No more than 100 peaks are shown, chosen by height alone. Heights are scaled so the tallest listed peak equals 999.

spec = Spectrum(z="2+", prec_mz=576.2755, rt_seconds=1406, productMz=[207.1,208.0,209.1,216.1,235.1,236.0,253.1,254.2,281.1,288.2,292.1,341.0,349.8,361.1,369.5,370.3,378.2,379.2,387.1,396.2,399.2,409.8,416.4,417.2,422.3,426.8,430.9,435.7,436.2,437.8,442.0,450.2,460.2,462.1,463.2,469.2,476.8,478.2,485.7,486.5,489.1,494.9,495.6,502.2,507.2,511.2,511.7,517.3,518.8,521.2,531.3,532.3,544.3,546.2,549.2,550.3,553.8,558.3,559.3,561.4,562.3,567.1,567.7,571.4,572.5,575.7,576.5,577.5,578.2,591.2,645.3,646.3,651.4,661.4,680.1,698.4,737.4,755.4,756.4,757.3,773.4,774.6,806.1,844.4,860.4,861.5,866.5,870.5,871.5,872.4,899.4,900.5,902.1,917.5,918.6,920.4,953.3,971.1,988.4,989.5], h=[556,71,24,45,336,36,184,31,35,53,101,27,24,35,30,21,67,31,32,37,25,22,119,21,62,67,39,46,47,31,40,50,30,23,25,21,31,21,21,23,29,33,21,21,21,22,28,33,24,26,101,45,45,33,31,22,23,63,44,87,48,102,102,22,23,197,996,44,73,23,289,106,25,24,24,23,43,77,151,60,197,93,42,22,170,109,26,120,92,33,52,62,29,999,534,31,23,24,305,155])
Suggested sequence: YAGSQNDQIR (prob. 99%)
Modifications: none
Elemental formula: C47H74N16O18
Intensity explained: 53%
Cleavages seen: 8 of 9
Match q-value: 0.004
From protein: 26S proteasome non-ATPase regulatory subunit 2 homolog A (RPN1A, Q9SIV2)
Location: 494-503
Organism: Arabidopsis thaliana
Termini: one end was not made by the enzyme
Residues whose order the peaks leave open: I9-R10
Fragment ions: [(207.1, "a2"), (235.1, "b2"), (288.2, "y2"), (292.1, "b3"), (361.1, "b4-18"), (399.2, "y3-17"), (416.4, "y3"), (417.2, "y3 isotope"), (507.2, "b5"), (531.3, "y4"), (532.3, "y4 isotope"), (567.1, "parent-18^2+"), (645.3, "y5"), (646.3, "y5 isotope"), (755.4, "y6-18"), (756.4, "y6-17"), (757.3, "y6-17 isotope"), (773.4, "y6"), (860.4, "y7"), (861.5, "y7 isotope"), (899.4, "y8-18"), (917.5, "y8"), (918.6, "y8 isotope"), (988.4, "y9"), (989.5, "y9 isotope")]

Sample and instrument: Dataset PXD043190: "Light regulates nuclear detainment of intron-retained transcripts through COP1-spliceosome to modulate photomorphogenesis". The sample under study is from Arabidopsis thaliana. Peptides were produced with trypsin as the protease. Instrument: Orbitrap Fusion, HCD. The fragment scans are low resolution (about ±0.5 m/z).